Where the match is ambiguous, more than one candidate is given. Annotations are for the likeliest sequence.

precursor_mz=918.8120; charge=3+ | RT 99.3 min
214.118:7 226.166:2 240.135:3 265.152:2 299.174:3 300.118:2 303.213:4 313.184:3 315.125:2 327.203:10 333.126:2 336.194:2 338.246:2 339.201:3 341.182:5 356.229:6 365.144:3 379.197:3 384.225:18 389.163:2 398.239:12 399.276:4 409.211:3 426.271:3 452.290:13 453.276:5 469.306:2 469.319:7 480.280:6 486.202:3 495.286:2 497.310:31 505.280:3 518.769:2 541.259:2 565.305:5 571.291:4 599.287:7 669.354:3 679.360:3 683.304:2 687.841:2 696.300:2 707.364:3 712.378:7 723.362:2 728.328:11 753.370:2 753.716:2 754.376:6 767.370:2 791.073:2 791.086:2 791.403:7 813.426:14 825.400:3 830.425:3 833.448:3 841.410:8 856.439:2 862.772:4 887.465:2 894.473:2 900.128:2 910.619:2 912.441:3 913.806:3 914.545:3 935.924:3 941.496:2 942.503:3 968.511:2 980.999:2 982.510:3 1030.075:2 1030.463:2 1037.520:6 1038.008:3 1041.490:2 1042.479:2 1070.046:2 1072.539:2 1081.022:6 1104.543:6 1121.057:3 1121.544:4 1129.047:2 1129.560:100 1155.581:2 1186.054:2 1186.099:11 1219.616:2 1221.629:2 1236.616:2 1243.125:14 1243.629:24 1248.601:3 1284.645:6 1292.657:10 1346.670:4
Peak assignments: y2 +KR (303.21), y4 +FD (565.31), y5 +F (712.38), y6 +T (813.43), y7 +Q (941.50), y8 +Y (1104.54), y10 +EL (1346.67), y13++ +EIA (830.43), y16++ +DWI (1037.52), y17++ +S (1081.02), y18++ +P (1129.56), y19++ +L (1186.10), y20++ +N (1243.13), y21++ +V (1292.66), b4 (384.23), b5 +L (497.31), b9 (982.51), y18-NH3++ (1121.06), b5-NH3 (480.28), a4 (356.23), int VN (214.12), int PSD (300.12), int VNL (327.20), int VVNL (426.27), int PSDW (486.20), int PSDWI (599.29), int PSDWIE (728.33), y7 isotope (942.50), y20++ isotope (1243.63)
Best match: AVVNLPSDWIEIAELYQTFFDKR, probability 99%
Mass error: +2.8 ppm; Bond coverage: 15 of 22; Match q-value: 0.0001; Neutral mass: 2753.414 Da

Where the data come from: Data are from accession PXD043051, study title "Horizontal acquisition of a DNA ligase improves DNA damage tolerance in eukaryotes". This sample is of Adineta vaga origin. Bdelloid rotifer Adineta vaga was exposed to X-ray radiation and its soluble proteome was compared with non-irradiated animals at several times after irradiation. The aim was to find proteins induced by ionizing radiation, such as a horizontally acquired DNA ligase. Sample conditions: material: whole animal soluble protein extract. The digesting enzyme was trypsin. The instrument used was timsTOF Pro.